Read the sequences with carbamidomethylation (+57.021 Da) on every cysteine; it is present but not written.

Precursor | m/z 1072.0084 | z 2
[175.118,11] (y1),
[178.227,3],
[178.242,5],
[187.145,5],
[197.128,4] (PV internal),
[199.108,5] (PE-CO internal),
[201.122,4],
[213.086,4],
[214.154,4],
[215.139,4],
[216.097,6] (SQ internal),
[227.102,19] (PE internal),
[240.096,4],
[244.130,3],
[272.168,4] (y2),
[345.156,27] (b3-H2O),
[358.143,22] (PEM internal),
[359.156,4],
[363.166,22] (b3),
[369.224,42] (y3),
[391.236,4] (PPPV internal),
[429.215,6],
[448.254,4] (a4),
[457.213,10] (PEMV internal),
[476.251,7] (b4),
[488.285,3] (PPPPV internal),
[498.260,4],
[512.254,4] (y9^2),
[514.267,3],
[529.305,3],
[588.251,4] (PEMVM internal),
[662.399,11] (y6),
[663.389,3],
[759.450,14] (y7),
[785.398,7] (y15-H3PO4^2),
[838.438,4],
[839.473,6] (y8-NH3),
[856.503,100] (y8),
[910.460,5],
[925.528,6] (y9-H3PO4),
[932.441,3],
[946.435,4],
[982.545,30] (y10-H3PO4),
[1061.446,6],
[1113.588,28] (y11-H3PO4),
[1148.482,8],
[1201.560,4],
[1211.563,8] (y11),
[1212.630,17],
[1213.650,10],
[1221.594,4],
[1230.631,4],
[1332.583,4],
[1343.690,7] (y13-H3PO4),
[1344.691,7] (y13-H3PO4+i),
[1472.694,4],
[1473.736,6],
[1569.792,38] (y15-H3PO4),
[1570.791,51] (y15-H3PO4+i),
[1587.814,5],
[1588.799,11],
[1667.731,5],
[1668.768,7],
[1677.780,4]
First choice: FSQLPEMVMGS[Phospho]PPPPVPPR - very high
Mods: phosphorylation on S11
Chemical formula: C94H148N23O28PS2
Monoisotopic mass: 2142.0043 Da
Share of listed intensity explained: 74%
Backbone bonds with an ion: 10 of 18

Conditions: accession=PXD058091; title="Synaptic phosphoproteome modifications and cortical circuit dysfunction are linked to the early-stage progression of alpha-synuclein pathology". The sample material stems from Mus musculus. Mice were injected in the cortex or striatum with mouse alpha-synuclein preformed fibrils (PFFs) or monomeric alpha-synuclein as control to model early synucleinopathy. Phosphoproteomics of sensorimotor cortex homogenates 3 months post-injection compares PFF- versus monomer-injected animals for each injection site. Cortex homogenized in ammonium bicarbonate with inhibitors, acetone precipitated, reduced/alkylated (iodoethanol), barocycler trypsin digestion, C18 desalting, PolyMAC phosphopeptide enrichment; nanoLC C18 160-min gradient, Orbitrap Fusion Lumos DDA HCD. Experimental condition: strain: C57; material: sensorimotor cortex homogenate; treatment: alpha-synuclein preformed fibrils; time: 3 months post-injection; extract: phosphopeptide enrichment (PolyMAC). For digestion, trypsin was used. Tandem mass spectra were obtained on Orbitrap Fusion Lumos by means of HCD fragmentation.